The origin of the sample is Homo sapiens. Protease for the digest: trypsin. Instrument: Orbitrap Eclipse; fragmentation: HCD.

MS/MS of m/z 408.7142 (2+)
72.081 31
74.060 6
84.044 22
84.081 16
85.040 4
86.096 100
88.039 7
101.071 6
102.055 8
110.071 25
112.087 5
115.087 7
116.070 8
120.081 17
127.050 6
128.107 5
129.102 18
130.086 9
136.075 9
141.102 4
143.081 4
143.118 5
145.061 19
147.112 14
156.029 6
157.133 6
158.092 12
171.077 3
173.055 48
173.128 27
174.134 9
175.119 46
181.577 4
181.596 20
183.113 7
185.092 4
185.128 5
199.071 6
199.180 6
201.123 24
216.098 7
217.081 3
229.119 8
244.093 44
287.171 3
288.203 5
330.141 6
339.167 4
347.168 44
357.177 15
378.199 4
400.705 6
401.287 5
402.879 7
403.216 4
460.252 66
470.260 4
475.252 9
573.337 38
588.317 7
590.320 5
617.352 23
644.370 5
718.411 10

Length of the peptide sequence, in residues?
The peptide has 8 residues.

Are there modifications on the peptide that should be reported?
No modifications to list.

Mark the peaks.
175.12 y1 | 347.17 y3 | 460.25 y4 | 573.34 y5 | 287.17 y5^2 | 644.37 y6 | 173.06 b2 | 244.09 b3 | 357.18 b4 | 470.26 b5 | 158.09 y1-NH3 | 330.14 y3-NH3 | 339.17 b4-H2O | 88.04 a1 | 145.06 a2 | 216.10 a3 | 157.13 int. AL-CO | 185.13 int. AL | 86.10 immonium L/I | 112.09 immonium R-NH3

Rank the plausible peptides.
#1 DGALLGDR | 0.98

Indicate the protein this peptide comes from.
Eukaryotic translation initiation factor 4H (EIF4H, Q15056), residues 102 to 109.

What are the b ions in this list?
b2, b3, b4 and b5.

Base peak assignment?
m/z 86.096 = immonium L/I; the immonium ion of leucine or isoleucine.

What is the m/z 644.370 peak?
m/z 644.370: y6, the last 6 residues (ALLGDR), charge 1+.